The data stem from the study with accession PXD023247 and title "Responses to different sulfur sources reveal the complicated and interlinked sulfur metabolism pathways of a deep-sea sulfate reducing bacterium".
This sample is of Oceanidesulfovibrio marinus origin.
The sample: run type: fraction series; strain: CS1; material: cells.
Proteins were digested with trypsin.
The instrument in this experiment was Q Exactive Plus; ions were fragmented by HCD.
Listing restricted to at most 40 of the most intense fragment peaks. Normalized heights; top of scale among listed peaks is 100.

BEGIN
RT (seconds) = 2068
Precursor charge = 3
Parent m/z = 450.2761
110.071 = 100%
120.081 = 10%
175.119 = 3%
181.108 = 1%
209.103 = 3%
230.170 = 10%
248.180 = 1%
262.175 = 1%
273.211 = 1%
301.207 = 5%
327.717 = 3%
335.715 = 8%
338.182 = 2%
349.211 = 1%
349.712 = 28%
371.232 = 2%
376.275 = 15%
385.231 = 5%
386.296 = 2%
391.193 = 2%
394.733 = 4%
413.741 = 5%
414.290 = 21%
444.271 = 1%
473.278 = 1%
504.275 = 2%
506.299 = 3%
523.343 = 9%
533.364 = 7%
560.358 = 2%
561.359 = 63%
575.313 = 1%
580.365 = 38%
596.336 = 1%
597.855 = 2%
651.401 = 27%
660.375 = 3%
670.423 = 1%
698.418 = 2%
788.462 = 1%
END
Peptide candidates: {"(tmt)-ALFHAGFK(tmt)": "very high"}
Calculated monoisotopic mass: 1347.8069 Da | Backbone bonds with an ion: 7 of 7 | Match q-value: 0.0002 | Protein match: Uncharacterized protein (E8L03_10545, A0ABX6NGD6) | Residues: 127-134 | Organism: Oceanidesulfovibrio marinus | Measured neutral mass: 1347.806 Da | Order taken from the database: none
Marked peaks:
m/z 110.071: imm. H
m/z 120.081: imm. F
m/z 181.108: internal HA-CO
m/z 209.103: internal HA
m/z 230.170: whole tag
m/z 262.175: y2++
m/z 273.211: a1
m/z 301.207: b1
m/z 349.712: b4++
m/z 376.275: y1
m/z 385.231: b5++
m/z 386.296: a2
m/z 394.733: y5++
m/z 413.741: b6++
m/z 414.290: b2
m/z 444.271: prec-H2O+++
m/z 523.343: y2
m/z 533.364: a3
m/z 561.359: b3
m/z 580.365: y3
m/z 651.401: y4
m/z 670.423: a4
m/z 698.418: b4
m/z 788.462: y5